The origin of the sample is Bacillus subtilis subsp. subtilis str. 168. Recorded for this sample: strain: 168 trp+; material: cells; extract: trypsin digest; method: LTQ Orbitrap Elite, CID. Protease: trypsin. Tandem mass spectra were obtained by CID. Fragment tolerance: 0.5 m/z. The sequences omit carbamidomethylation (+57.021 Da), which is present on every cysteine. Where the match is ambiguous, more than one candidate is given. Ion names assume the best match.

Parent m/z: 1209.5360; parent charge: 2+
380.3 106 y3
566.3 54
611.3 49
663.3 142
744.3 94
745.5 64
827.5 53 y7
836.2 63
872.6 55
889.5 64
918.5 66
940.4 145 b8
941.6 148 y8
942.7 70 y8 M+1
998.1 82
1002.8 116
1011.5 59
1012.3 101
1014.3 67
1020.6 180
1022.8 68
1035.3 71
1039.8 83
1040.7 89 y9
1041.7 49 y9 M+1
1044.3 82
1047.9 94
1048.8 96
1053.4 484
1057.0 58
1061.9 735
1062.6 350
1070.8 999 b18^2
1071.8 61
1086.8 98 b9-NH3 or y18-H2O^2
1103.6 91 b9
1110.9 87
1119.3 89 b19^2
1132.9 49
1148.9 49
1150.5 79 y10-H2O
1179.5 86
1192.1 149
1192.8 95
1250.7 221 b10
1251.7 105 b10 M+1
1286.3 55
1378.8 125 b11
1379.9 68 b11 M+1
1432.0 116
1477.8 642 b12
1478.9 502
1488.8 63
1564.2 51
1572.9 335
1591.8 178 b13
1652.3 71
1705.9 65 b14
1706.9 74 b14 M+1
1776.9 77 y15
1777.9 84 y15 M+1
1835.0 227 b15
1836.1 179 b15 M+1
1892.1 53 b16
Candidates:
1. LDEFHPSNYFQVNNEGFTPY	99%
PTMs: none | Formula: C112H148N26O35 | Monoisotopic mass: 2417.0600 Da | Error: -1.1 ppm | Share of listed intensity explained: 44% | Bond coverage: 13 of 19 | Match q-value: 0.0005 | Protein: Protein DltD (dltD, P39578) | Protein's organism: Bacillus subtilis | Order not fixed by the main ion series: L1-H5, P6-N8